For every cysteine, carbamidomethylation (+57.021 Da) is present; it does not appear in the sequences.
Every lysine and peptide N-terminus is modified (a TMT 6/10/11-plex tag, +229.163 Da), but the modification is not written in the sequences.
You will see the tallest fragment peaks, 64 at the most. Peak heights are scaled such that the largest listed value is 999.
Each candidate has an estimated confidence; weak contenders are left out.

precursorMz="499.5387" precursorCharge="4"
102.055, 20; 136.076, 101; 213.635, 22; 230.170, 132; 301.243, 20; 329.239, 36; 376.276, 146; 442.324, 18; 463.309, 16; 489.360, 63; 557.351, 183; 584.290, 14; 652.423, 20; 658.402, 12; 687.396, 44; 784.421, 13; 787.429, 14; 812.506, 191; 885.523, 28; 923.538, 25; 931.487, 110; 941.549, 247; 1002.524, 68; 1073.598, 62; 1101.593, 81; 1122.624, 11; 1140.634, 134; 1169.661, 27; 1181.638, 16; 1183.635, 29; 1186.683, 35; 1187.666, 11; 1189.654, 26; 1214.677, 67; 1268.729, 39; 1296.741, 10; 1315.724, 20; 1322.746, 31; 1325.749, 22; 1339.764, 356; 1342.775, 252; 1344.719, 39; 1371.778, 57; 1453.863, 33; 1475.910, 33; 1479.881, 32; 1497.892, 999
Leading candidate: GMLREDAVLEYLK, 0.99
Theoretical neutral mass: 1994.1276 Da
Share of listed intensity explained: 23%
Bond coverage: 7 of 12
Protein: Moesin (MSN, P26038)
Neutral mass: 1994.126 Da
Ion assignments:
m/z 376.276: y1
m/z 230.170: whole tag
m/z 931.487: b6
m/z 136.076: imm(Y)
m/z 1101.593: b8
m/z 1002.524: b7
m/z 1214.677: b9
m/z 489.360: y2
m/z 1073.598: a8
m/z 1186.683: a9
m/z 102.055: imm(E)
m/z 652.423: y3

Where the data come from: The sample originates from Homo sapiens. Sample details: material: esophageal biopsy; multiplexed: Barrett's esophagus, paired adjacent normal and non-Barrett's control biopsies. enzyme=trypsin. Instrument of acquisition: Q Exactive HF-X. Peaks come from MaxQuant's processed lists, in which most multiply charged fragments are given as 1+.